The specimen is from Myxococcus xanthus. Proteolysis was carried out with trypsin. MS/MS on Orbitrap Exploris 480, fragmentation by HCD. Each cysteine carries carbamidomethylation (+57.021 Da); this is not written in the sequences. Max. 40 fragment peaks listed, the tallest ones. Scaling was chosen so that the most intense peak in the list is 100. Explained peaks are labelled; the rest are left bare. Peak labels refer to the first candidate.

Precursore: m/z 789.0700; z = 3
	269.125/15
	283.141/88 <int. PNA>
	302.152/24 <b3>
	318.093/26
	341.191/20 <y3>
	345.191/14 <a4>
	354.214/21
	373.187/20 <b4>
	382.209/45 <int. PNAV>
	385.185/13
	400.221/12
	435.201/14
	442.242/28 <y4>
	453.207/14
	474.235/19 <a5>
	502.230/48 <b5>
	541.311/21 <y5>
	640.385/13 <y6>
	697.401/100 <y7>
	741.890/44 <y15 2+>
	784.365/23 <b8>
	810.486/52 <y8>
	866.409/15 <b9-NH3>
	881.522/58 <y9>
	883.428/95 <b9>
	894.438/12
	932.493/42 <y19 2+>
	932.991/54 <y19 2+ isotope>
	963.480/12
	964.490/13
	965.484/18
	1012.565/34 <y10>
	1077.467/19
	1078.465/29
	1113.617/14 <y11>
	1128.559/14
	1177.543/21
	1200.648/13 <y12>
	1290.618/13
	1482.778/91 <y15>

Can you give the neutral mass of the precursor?
2364.188 Da, from (m/z − 1.00728) × 3.

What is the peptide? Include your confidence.
GPFAEPNAVPANSTMAIGVVTHGK 99%